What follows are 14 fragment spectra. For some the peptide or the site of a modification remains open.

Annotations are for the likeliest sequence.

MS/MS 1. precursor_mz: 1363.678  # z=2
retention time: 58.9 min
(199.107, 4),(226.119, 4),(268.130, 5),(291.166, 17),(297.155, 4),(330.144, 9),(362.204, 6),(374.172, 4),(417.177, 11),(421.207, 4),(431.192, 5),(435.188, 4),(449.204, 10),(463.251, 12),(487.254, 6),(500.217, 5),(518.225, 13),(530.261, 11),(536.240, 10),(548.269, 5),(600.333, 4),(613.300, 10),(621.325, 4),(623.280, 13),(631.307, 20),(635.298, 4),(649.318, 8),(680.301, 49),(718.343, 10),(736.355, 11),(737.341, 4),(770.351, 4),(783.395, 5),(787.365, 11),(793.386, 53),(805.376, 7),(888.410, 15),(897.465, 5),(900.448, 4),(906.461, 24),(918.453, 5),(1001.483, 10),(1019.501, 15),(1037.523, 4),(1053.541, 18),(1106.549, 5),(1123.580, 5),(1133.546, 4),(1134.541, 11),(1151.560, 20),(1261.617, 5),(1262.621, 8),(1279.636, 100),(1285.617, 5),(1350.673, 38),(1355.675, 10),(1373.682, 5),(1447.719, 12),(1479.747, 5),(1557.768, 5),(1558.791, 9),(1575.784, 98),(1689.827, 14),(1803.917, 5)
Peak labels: none
Possible sequences: not identified

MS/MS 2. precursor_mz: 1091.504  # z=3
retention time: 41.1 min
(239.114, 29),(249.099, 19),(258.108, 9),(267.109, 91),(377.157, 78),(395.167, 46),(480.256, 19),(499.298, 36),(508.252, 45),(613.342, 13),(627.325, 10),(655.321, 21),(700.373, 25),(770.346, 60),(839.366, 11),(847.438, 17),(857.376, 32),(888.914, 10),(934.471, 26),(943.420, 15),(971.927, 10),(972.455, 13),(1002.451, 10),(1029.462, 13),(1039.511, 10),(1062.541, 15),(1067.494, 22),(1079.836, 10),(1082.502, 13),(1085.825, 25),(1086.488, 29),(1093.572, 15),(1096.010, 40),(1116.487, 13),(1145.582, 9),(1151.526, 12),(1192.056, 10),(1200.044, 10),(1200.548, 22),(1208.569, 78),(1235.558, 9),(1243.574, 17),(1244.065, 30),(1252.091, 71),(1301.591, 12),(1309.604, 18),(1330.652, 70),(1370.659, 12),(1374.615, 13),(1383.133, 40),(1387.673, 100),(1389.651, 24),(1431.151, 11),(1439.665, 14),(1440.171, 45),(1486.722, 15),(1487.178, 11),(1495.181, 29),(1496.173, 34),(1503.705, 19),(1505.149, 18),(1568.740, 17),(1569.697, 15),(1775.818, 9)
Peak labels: y13 1387.673, b2 267.109, y23^2 1208.569, b3-H2O 377.157, y24^2 1252.091, y12 1330.652, b6 770.346, b3 395.167, y27^2 13C 1440.171, b4 508.252, y26^2 1383.133, y21^2 1096.010, y4 499.298, b7 857.376, y24-NH3^2 13C 1244.065, a2 239.114, y28-NH3^2 1495.181, y8 934.471, y6 700.373, parent-NH3^3 1085.825, y20^2 1067.494, y23-NH3^2 13C 1200.548, b5 655.321, a4 480.256, b2-H2O 249.099, y28^2 1503.705, y25^2 1309.604, y24-NH3^2 1243.574, y7 847.438, b17^2 943.420, y9 1062.541, y27^2 1439.665, y26-NH3^2 1374.615, y5 613.342, b9 1082.502, y22-NH3^2 1151.526, y13-NH3 1370.659, b7-H2O 839.366, y27-NH3^2 1431.151, b18^2 971.927, a5 627.325, y23-NH3^2 1200.044, y17 1775.818, EQ internal 258.108
Possible sequences: {"HEQIFDSPQGPNFN[-17.0265]GPHGPGNQSFSNPLNR": "45%", "HEQIFDSPQGPN[-17.0265]FNGPHGPGNQSFSNPLNR": "25%", "other": "30%"}
The site of the modification is ambiguous.

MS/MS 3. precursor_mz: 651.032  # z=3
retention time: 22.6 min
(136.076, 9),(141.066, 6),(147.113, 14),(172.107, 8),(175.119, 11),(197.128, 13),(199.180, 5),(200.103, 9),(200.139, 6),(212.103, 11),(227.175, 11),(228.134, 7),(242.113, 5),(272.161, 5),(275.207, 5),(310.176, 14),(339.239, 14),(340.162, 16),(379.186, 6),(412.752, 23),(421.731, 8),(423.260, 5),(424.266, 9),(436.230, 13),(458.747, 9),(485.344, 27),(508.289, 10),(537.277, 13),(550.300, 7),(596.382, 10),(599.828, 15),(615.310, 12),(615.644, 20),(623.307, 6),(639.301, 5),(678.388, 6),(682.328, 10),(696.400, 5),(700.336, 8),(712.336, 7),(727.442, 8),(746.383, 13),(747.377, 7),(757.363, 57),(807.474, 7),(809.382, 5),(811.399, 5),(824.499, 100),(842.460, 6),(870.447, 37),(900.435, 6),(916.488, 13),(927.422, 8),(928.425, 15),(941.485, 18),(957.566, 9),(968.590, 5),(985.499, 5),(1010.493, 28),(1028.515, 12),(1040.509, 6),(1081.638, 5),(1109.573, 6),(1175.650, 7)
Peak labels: y7 824.499, b7 757.363, b8 870.447, y4 485.344, y7^2 412.752, b9 941.485, PNQ internal 340.162, y1 147.113, PLK internal 339.239, b5 537.277, b4 436.230, VP internal 197.128, b10 1028.515, PN internal 212.103, b6-H2O 682.328, y5-NH3 596.382, b2 200.103, imm Y 136.076, b6 700.336, y6 727.442, a2 172.107, PNQPL internal 550.300, y7-NH3 807.474, b11-H2O 1109.573, b7^2 379.186, y10 1081.638, IAS internal 272.161, y2 275.207
Possible sequences: {"[+57.0215]-AAVHTYGIASVPNQPLKK": "70%", "other": "30%"}

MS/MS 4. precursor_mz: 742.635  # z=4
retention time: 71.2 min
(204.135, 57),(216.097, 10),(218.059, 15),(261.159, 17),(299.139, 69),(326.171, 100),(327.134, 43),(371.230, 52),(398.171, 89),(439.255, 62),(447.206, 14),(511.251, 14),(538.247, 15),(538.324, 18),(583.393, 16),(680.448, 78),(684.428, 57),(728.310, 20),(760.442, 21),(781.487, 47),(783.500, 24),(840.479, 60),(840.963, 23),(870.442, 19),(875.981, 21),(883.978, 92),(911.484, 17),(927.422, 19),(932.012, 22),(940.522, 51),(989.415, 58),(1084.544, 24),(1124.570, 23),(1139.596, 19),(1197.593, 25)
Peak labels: PLD internal 326.171, y16^2 883.978, b3 398.171, a2 299.139, PLDL internal 439.255, b9 989.415, y6 684.428, TAVV internal 371.230, y17^2 940.522, b2 327.134, y7 783.500, y17-NH3^2 932.012, y14^2 760.442, b6 728.310, PLDLV internal 538.324, C[+57.0215]G internal 218.059, b4 511.251
Possible sequences: {"YYALC[+57.0215]GFGGVLSC[+57.0215]GLTH[+57.0215]TAVVPLDLVK": "35%", "other": "65%"}

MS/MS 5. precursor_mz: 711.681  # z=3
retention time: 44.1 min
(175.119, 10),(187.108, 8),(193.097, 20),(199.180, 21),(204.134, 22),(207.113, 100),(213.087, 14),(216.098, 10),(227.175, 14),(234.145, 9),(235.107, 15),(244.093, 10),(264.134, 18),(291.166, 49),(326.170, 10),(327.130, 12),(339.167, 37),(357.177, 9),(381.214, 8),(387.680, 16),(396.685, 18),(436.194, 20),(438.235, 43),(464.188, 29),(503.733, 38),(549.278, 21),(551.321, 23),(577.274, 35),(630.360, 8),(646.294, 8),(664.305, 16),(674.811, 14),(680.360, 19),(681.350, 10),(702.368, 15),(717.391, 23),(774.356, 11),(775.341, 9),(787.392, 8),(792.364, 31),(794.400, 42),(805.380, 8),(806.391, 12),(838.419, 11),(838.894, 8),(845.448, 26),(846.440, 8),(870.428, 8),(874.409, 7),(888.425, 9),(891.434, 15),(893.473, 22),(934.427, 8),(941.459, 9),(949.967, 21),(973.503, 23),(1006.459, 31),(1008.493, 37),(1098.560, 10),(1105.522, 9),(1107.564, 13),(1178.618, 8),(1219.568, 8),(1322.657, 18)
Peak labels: a2 207.113, y2 291.166, y3 438.235, y6 794.400, y8 1008.493, NEL-H2O internal 339.167, PDNHL internal 577.274, PDNH internal 464.188, y4 551.321, y1 204.134, y7 893.473, y16^2 949.967, y5 680.360, y11 1322.657, PDNHLS internal 664.305, b2 235.107, y9 1107.564, PDN internal 327.130, y16-NH3^2 941.459, NEL internal 357.177, y1-NH3 187.108
Possible sequences: {"AYPDNHLSQVDVNELFSK[+57.0215]": "75%", "other": "25%"}

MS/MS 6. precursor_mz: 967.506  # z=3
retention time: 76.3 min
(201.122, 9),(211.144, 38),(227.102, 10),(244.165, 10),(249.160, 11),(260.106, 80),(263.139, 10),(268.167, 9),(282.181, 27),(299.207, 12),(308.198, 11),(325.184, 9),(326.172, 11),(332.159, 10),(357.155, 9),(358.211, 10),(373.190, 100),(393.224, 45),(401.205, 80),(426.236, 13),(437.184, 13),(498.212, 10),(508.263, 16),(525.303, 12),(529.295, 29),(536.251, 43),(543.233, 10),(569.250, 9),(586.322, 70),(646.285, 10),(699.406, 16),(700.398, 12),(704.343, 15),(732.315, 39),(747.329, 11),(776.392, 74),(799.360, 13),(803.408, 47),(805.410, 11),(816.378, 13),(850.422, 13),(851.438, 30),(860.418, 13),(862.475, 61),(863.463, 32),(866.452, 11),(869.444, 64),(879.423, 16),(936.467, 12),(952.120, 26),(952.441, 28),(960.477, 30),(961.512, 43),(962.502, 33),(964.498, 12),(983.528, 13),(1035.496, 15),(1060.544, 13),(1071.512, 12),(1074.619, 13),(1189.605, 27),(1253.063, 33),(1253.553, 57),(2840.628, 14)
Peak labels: b3 373.190, b2 260.106, y4 401.205, y6 586.322, y8 862.475, b7 803.408, b4 536.251, y5 529.295, y7 699.406, b6 704.343, C[+57.0215]LY internal 437.184, PAVSA internal 426.236, b10 1060.544, y10 1074.619, LGK internal 299.207, PAVSAV internal 525.303, PLD internal 326.172, YPA internal 332.159, PAV internal 268.167
Possible sequences: {"VC[+57.0215]LYPAVSAVYGNTEVTLVYLGKPLDG at M+2": "85%", "other": "15%"}

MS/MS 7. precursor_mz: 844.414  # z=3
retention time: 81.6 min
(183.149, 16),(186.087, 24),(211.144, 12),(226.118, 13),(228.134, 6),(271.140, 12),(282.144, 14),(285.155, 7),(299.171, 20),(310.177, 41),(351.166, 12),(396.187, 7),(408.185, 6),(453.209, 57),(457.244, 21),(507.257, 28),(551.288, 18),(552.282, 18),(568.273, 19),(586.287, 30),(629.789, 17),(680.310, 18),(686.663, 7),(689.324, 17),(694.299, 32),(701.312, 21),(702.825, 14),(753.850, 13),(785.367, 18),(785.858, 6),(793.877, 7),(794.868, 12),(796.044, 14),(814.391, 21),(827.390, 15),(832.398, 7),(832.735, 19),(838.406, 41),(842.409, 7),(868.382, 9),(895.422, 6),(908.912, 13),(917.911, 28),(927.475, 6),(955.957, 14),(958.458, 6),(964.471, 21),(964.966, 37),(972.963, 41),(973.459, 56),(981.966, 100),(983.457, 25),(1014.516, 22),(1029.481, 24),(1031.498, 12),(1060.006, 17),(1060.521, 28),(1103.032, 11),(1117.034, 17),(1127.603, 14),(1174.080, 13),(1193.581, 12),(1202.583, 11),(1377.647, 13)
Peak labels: y16^2 981.966, b5-NH3 453.209, y16-NH3^2 973.459, parent-H2O^3 838.406, y2 310.177, y16-H2O^2 972.963, y4 586.287, b2 186.087, y8 1014.516, y6 814.391, y5 701.312, y3 457.244, b3 299.171, y4-H2O 568.273, b6-NH3 552.282, b6-H2O 551.288, y19^2 1117.034, y18^2 1060.006, PI-CO internal 183.149, b3-NH3 282.144, y9 1127.603, PI internal 211.144, NGV internal 271.140, y17^2 1031.498, y21-NH3^2 1193.581, y5^2 351.166, y14-NH3^2 868.382, GLN internal 285.155, b4-NH3 396.187, LN internal 228.134, y7 927.475
Possible sequences: {"QGLNGVPILSEEELSLLDEFYK and a calcium ion in place of two protons (+37.947 Da), position not fixed by the fragments": "90%"}

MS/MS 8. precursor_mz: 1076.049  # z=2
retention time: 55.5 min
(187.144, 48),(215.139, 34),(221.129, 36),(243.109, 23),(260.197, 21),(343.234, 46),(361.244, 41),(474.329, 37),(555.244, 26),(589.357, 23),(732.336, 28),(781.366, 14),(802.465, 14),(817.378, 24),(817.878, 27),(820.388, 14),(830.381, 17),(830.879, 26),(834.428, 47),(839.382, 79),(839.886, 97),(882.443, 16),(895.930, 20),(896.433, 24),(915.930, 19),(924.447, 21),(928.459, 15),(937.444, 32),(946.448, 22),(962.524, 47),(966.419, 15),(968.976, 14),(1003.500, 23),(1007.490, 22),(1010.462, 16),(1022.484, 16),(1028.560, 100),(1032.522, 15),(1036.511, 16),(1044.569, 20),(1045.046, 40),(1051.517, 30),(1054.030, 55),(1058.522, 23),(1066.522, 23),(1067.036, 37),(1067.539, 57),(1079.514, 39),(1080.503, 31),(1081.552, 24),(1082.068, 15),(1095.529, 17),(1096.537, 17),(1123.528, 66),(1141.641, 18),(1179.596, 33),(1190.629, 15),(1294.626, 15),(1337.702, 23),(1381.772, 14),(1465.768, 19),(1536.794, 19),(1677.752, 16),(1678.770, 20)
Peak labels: y9 1028.560, b10 1123.528, parent-NH3^2 1067.539, a2 187.144, y3-H2O 343.234, y3 361.244, y4 474.329, parent-H2O^2 1067.036, b2 215.139, PENVD internal 555.244, y5 589.357, y2 260.197, b15 13C 1678.770, y10 1141.641, a10 13C 1096.537, a10 1095.529, b15 1677.752, y11 1294.626, y7 802.465, y17^2 968.976
Possible sequences: {"TILSNQTVDIPENVDITLK with a calcium ion in place of two protons (+37.947 Da) (unlocalised)": "90%"}

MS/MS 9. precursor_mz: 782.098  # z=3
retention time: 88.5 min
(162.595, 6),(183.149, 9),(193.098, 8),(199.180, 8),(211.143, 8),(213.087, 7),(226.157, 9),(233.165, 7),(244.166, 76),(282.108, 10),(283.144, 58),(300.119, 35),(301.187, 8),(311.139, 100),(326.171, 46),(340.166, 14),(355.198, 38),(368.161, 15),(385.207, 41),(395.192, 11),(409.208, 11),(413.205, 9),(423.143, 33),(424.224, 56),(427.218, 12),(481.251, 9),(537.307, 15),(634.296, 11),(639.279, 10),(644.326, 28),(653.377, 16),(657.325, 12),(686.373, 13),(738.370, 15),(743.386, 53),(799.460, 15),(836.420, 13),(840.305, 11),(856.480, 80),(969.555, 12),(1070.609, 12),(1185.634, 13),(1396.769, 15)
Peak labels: b2 311.139, y7 856.480, y2 244.166, a2 283.144, b3 424.224, y6 743.386, LPD internal 326.171, LVD[+57.0215] internal 385.207, y3-H2O 355.198, PDS internal 300.119, y5 644.326, b4 537.307, y10 1185.634, b7 836.420, y9 1070.609, y8 969.555, PLDT internal 427.218, PDS-H2O internal 282.108, LPDS internal 413.205, y2-H2O 226.157, LP-CO internal 183.149, LP internal 211.143, PD internal 213.087
Possible sequences: {"YFILPDSLPLDTLLVD[+57.0215]VEPK": "65%", "YFILPDSLPLDTLLVDVE[+57.0215]PK": "10%", "other": "25%"}
The site of the modification is ambiguous.

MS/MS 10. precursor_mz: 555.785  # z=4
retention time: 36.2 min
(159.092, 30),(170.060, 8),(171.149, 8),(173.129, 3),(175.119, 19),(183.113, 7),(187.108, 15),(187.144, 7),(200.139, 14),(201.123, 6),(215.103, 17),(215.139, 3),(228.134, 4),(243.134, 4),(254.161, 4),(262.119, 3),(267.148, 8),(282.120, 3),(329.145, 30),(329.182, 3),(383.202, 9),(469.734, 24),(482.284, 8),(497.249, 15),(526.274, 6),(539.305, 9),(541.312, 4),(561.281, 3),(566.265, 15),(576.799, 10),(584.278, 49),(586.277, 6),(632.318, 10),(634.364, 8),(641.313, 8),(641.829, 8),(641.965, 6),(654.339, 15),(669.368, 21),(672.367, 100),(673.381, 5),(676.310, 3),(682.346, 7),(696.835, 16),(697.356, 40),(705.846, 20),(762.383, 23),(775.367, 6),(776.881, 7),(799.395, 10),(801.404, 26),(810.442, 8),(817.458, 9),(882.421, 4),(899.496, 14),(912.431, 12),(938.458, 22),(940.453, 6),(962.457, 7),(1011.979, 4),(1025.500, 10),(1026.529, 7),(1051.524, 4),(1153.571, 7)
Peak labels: b5 584.278, b6 697.356, y6 801.404, y7^2 469.734, y12^2 762.383, y7 938.458, a6 669.368, y11^2 705.846, y1 175.119, y11-H2O^2 696.835, b5-H2O 566.265, y5 654.339, b4 497.249, y9^2 576.799, y10-H2O^2 632.318, b3 383.202, y4 539.305, y10^2 641.313, b7 810.442, b11^2 641.829, TL-CO internal 187.144, SL-H2O internal 183.113, y8^2 526.274, SL internal 201.123, LE internal 243.134, b2 254.161, y8 1051.524, TL internal 215.139, b14^3 561.281, SL-CO internal 173.129
Possible sequences: {"RPENSLLEETLHFDH[+57.0215]AVR": "55%", "RPENSLLEETLHFD[+57.0215]HAVR": "15%", "other": "30%"}
The site of the modification is ambiguous.

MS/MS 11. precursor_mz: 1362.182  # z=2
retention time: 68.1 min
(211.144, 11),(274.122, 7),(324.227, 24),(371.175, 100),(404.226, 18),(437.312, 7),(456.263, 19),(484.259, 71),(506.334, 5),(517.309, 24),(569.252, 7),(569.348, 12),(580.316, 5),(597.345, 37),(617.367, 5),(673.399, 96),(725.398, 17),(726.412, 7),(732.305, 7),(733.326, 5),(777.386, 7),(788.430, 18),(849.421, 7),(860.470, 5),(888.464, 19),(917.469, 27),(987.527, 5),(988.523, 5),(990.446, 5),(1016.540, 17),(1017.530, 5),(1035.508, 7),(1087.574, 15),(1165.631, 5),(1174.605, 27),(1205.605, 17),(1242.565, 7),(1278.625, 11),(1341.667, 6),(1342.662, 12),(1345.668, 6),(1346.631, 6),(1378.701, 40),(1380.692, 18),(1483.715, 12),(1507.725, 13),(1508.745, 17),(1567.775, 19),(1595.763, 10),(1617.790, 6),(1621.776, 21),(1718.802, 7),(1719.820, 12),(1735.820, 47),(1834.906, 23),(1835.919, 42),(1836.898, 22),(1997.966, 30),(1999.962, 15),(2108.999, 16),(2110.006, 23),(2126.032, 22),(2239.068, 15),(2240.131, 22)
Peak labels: b3 371.175, y6 673.399, b4 484.259, y16 1735.820, y17 13C 1835.919, y13 1378.701, b5 597.345, y18 1997.966, y11 1174.605, y8 917.469, y4 517.309, PLL internal 324.227, y17 1834.906, y19-NH3 13C 2110.006, y19 2126.032, y15 1621.776, a4 456.263, b7 888.464, y7 788.430, y3 404.226, y9 1016.540, b6 725.398, y19-NH3 2108.999, y20 2239.068, y10 1087.574, y14 1507.725, y16-NH3 13C 1719.820, a5 569.348, PL internal 211.144, PLLI internal 437.312, y16-NH3 1718.802, b14-H2O 1617.790, b8 13C 988.523, a7 860.470, b8 987.527
Possible sequences: {"C[+57.0215]PLLIQYVNNEGFSAVEDGVLTQR at M+1": "99%"}

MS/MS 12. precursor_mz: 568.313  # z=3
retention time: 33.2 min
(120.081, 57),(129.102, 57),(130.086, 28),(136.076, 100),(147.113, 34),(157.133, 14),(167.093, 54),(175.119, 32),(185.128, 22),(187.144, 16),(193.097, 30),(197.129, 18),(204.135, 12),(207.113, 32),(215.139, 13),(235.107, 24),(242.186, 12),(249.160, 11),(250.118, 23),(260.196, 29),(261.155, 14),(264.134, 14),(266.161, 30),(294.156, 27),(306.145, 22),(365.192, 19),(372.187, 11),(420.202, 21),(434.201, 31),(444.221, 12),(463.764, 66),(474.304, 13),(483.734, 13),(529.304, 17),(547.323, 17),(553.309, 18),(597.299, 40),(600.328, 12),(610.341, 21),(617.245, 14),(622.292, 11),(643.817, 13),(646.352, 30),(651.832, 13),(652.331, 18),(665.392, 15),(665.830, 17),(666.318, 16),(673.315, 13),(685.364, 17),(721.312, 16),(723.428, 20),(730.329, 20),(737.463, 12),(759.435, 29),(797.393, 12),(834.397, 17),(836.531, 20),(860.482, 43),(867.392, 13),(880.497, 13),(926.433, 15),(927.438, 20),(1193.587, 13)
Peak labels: imm Y 136.076, y1-H2O 129.102, a1 167.093, b9^2 597.299, y1 147.113, b6^2 434.201, a2 266.161, y2 260.196, y1-NH3 130.086, b2 294.156, y7 836.531, b5 730.329, INH internal 365.192, b10^2 665.830, y3^2 187.144, b4 617.245, b7^2 483.734, b9 1193.587, b6 867.392, y2-H2O 242.186, y6 737.463
Possible sequences: {"[+57.0215]-HVYC[+57.0215]LHVINHILK": "40%", "H[+57.0215]VYC[+57.0215]LHVINHILK": "35%", "other": "25%"}
The site of the modification is ambiguous.

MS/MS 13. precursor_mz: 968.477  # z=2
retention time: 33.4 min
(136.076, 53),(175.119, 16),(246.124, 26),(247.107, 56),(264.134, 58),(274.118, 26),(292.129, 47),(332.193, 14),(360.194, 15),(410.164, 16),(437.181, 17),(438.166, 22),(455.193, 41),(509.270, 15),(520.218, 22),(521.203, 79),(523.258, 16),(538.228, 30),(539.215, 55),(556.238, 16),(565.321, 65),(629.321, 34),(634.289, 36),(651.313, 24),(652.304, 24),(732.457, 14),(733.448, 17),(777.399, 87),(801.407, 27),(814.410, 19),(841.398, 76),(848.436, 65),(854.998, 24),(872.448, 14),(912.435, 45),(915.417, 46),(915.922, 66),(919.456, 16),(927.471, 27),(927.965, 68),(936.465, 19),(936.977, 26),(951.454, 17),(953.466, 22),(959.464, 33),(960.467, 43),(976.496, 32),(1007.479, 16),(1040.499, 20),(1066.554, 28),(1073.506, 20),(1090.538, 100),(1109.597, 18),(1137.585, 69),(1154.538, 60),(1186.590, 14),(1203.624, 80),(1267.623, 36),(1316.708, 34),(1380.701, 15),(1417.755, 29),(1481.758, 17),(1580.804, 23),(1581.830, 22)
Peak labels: y9-CH4SO 1090.538, y6-CH4SO 777.399, y10-CH4SO 1203.624, y6 841.398, y4-CH4SO 565.321, y7-CH4SO 848.436, y9 1154.538, a2 264.134, b4-NH3 539.215, imm Y 136.076, b2 292.129, y7 912.435, b3 455.193, y10 1267.623, y11-CH4SO 1316.708, y4 629.321, parent-H2O^2 959.464, y8-CH4SO 976.496, b4-H2O 538.228, y12-CH4SO 1417.755, b2-H2O 274.118, b5-NH3 652.304, b5-H2O 651.313, b3-NH3 438.166, y8 1040.499, y12 1481.758, b3-H2O 437.181, y1 175.119, b8-NH3 1007.479, b4 556.238, y11 1380.701
Possible sequences: {"QYYTLLNQAPDM[+15.9949]LH[+57.0215]R": "70%", "other": "30%"}

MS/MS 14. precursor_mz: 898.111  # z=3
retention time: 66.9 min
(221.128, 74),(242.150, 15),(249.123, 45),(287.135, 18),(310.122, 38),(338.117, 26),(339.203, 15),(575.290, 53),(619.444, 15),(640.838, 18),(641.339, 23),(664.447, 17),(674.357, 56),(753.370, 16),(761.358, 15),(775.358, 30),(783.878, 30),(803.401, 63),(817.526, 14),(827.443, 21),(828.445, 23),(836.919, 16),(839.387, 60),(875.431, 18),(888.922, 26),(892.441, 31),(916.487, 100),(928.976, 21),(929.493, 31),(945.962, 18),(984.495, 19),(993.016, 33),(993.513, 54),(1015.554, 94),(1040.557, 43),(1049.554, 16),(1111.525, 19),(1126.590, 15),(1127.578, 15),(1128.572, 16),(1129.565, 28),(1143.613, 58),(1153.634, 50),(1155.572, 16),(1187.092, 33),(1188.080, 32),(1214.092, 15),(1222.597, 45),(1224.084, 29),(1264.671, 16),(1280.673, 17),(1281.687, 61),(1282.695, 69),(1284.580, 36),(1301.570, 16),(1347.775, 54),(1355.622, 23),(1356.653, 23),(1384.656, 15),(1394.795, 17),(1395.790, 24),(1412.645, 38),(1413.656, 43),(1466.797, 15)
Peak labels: y9 916.487, y10 1015.554, a2 221.128, y8 803.401, b14^2 839.387, y11 1143.613, y7 674.357, y18^2 13C 993.513, y6 575.290, y22^2 1222.597, b2 249.123, y19-H2O^2 1040.557, b12 13C 1413.656, b12 1412.645, b11 1284.580, y18^2 993.016, y21^2 1187.092, parent-NH3^3 892.441, b13^2 775.358, b22^2 1224.084, y20^2 1129.565, b15^2 888.922, y12^2 13C 641.339, y17^2 928.976, y18-NH3^2 984.495, NTA internal 287.135, y12^2 640.838, y12 1280.673, y15^2 836.919, y19^2 1049.554, a12 1384.656, y11-NH3 1126.590, IQ internal 242.150, y22-NH3^2 1214.092
Possible sequences: {"TFADC[+57.0215]IQALLEQHQVLEVGGNTAR, carrying a sodium ion in place of a proton (+21.982 Da) at an undetermined site": "90%"}

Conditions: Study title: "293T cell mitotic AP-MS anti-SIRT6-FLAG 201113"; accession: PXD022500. The sample was prepared from Homo sapiens. The sample: strain: HEK293T; material: cells; treatment: paclitaxel (mitotic arrest); time: mitosis; medium: DMEM with 10% fetal bovine serum; extract: anti-FLAG immunoprecipitation, in-gel digest. The protease here was trypsin. Setup: Q Exactive HF, HCD.